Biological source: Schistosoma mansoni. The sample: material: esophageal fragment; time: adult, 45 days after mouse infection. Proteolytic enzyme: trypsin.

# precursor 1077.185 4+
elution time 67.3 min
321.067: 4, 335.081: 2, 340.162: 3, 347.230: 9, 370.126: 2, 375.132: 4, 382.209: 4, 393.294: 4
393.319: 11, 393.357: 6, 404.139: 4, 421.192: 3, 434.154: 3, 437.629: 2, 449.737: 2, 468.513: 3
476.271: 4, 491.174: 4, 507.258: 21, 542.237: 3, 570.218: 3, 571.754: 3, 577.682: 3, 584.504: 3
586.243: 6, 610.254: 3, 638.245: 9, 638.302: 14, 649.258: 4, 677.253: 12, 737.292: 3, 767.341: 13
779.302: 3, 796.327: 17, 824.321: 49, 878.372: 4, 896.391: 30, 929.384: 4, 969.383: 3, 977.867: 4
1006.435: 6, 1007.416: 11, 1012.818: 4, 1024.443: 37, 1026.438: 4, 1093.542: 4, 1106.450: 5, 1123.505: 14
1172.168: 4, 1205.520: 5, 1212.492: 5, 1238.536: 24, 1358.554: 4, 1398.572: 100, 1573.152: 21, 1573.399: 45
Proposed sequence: WGC[+57.0215]C[+57.0215]LFPNAVC[+57.0215]C[+57.0215]SDGIHC[+57.0215]C[+57.0215]PQNTIC[+57.0215]DVQEEMC[+57.0215]ISK (probable, 90%)
Calculated monoisotopic mass: 4304.7103 Da
Intensity explained: 70%
Bond coverage: 14 of 34
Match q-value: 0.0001
Order taken from the database: W1-C3, C4-L5, P7-A9, C11-I24, I33-K35
Assignments:
1398.572  y11
824.321  b6
1024.443  y8
896.391  y7
1238.536  y10
507.258  y4
796.327  a6
638.302  y5
1123.505  y9
767.341  y6
677.253  b5
1007.416  y8-NH3
347.230  y3
1006.435  y8-H2O
1205.520  b10
1106.450  b9
321.067  C[+57.0215]C[+57.0215] internal
404.139  b3
649.258  a5
382.209  PNAV internal
878.372  y7-H2O
491.174  GC[+57.0215]C[+57.0215]L internal
375.132  C[+57.0215]DV internal
542.237  PNAVC[+57.0215] internal
434.154  C[+57.0215]C[+57.0215]L internal
421.192  C[+57.0215]LF internal
340.162  PQN internal